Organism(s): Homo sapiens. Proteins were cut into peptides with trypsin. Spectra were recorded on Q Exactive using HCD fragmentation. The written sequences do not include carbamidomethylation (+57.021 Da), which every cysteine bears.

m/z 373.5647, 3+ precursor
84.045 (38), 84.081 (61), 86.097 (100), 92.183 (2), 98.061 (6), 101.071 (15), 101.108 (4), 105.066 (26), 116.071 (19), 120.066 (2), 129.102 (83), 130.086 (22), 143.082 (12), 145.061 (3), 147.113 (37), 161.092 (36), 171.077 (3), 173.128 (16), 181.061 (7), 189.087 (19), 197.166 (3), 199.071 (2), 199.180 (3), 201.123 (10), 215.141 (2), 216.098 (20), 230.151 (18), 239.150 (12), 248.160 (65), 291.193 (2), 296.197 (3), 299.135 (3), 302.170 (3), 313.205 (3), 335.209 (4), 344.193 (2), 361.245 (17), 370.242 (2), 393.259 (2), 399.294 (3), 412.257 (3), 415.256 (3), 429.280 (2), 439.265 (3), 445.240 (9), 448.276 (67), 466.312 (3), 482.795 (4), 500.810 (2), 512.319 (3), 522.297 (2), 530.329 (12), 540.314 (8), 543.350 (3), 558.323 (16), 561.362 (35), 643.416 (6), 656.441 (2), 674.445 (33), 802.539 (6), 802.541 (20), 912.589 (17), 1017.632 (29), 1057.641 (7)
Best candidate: TSQKLLSLTK
Reliability: almost certain
Error: +1.4 ppm; Intensity explained: 85%; Cleavages seen: 9 of 9; Protein match: Partner and localizer of BRCA2 (PALB2, Q86YC2); Location: 477-486; Taxon: Homo sapiens; Observed mass: 1117.672 Da
Assignments:
m/z 86.097: imm(L/I)
m/z 129.102: y1-H2O+
m/z 448.276: y4+
m/z 248.160: y2+
m/z 84.081: imm(K-NH3)
m/z 84.045: imm(Q-NH3)
m/z 147.113: y1+
m/z 161.092: a2+
m/z 561.362: y5+
m/z 674.445: y6+
m/z 1017.632: y9+
m/z 130.086: y1-NH3+
m/z 216.098: internal-SQ
m/z 116.071: y2-NH3++
m/z 189.087: b2+
m/z 230.151: y2-H2O+
m/z 912.589: y8-H2O+
m/z 361.245: y3+
m/z 558.323: b5+
m/z 173.128: internal-LS-CO
m/z 101.071: imm(Q)
m/z 530.329: a5+
m/z 201.123: internal-LS
m/z 445.240: b4+
m/z 540.314: b5-H2O+
m/z 802.539: y7+
m/z 101.108: imm(K)
m/z 171.077: b2-H2O+
m/z 543.350: y5-H2O+
m/z 415.256: internal-LSLT
m/z 299.135: b3-H2O+
m/z 302.170: internal-SLT
m/z 370.242: internal-QKL
m/z 344.193: internal-SQK
m/z 500.810: y9-NH3++
m/z 393.259: y7-NH3++
m/z 215.141: internal-LT